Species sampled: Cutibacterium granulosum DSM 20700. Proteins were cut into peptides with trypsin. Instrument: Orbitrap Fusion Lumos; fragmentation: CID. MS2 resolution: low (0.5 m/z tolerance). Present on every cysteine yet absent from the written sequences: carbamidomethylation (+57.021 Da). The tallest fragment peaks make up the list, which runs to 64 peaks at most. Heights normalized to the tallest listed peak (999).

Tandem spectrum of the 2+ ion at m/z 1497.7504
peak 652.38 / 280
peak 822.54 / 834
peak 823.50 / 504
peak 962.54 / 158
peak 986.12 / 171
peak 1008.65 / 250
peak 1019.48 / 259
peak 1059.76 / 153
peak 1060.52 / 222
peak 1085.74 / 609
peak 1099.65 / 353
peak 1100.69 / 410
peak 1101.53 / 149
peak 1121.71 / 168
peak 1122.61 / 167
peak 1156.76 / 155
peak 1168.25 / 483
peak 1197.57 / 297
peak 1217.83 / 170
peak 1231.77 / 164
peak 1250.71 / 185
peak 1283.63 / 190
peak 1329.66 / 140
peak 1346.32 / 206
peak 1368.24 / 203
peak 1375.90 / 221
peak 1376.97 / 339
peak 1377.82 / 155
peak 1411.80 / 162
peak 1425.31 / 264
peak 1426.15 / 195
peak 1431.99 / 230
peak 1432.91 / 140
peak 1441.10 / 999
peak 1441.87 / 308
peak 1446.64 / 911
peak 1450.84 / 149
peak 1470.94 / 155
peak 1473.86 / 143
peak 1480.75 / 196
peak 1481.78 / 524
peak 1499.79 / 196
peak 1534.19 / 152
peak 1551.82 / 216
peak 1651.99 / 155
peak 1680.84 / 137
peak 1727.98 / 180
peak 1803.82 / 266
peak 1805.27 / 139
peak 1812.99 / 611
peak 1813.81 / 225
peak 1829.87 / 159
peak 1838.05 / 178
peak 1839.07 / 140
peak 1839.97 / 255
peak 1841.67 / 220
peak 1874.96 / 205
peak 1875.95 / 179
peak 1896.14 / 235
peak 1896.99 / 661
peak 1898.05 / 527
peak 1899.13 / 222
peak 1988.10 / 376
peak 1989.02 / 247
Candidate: DKPFDLVFHGGSGSTAQEIADAVSYGVVK
ID confidence: good
Runners-up: none
Mods: none | Molecular formula: C134H204N34O44 | Precursor error: +3.1 ppm | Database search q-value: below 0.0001
Fragment annotation: 652.38 (y6), 822.54 (y8), 1008.65 (y10), 1121.71 (y11), 1250.71 (y12), 1896.14 (y20), 962.54 (b8), 1099.65 (b9), 1156.76 (b10), 1283.63 (b12-NH3), 1727.98 (b17-NH3), 1329.66 (a13), 823.50 (y8+i)